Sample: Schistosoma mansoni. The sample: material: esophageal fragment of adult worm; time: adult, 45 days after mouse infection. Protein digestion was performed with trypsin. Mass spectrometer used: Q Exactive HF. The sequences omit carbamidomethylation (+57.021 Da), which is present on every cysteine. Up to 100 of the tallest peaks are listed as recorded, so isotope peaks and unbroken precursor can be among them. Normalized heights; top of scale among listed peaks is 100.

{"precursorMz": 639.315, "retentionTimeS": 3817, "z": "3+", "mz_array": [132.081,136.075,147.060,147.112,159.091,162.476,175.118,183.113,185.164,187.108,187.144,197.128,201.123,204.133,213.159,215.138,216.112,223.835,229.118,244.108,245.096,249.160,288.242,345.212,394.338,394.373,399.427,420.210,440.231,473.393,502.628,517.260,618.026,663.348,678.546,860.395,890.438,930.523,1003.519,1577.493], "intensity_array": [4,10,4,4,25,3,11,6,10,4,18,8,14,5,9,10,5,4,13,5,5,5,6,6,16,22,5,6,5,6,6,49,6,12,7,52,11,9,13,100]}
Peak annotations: y1 (147.112), y2 (204.133), y4 (420.210), y5 (517.260), y8 (860.395), b2 (229.118), y2-NH3 (187.108), a2 (201.123), int(PVGW) (440.231), imm(W) (159.091)
Leading candidate: LDSSTPVGWIDVEPSEGK
Assignment confidence: strong
Monoisotopic mass: 1914.9211 Da
Bonds covered: 6 of 17
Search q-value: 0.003
Protein match: Lupus la ribonucleoprotein, putative (C4QIH2)
Position in protein: 275-292
Organism: Schistosoma mansoni
Neutral mass: 1914.923 Da
Residues the ladder does not order: L1-D2, S3-I10, D11-E13, S15-E16